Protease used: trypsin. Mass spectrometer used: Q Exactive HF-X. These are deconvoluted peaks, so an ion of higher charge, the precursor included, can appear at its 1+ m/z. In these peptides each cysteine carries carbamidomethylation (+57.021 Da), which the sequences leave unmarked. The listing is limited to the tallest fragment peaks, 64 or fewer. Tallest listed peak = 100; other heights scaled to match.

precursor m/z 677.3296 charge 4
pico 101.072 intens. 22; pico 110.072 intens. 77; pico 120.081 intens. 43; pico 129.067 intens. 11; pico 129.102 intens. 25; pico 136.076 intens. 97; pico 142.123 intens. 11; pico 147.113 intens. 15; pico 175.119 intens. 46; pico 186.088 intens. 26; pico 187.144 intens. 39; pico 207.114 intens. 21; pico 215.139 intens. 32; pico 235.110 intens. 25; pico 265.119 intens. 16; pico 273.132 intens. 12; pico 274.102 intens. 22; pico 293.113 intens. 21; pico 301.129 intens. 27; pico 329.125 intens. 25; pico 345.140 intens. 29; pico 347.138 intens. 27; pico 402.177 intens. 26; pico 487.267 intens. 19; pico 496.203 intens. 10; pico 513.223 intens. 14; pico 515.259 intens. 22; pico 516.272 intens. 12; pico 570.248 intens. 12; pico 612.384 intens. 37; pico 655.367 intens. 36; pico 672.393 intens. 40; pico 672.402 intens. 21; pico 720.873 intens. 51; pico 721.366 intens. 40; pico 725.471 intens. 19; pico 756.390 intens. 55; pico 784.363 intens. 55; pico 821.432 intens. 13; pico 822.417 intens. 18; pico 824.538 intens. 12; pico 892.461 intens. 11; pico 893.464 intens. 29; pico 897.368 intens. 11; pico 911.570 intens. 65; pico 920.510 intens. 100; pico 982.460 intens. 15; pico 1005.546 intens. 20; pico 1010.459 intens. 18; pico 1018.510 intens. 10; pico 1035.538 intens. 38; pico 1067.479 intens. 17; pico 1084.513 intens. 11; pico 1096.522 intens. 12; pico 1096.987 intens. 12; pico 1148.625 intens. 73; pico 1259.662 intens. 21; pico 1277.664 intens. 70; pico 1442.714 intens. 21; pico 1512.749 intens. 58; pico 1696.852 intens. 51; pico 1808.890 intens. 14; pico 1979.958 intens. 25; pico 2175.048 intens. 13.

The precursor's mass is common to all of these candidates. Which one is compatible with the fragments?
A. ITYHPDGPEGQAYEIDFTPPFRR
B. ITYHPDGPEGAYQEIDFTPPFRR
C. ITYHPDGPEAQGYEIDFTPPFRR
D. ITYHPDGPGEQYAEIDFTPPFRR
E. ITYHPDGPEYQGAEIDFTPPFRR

A, ITYHPDGPEGQAYEIDFTPPFRR.

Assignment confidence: firm
Explained peaks: immonium Q at 101.072, immonium H at 110.072, immonium F at 120.081, immonium Y at 136.076, y1 at 175.119, int(GQ) at 186.088, a2 at 187.144, int(AY-28) at 207.114, b2 at 215.139, int(AY) at 235.110, int(TY) at 265.119, int(YE) at 293.113, int(YH) at 301.129, int(TYH) at 402.177, a4 at 487.267, int(PDGPE) at 496.203, b4 at 515.259, y5-17 at 655.367, y5 at 672.393, y11^2+ at 720.873, y12^2+ at 756.390, b7 at 784.363, y7 at 920.510, a9 at 982.460, b9 at 1010.459, y8-17 at 1018.510, y8 at 1035.538, b10 at 1067.479, y19^2+ at 1096.522, y9 at 1148.625, y10-18 at 1259.662, y10 at 1277.664, y14 at 1696.852, y17 at 1979.958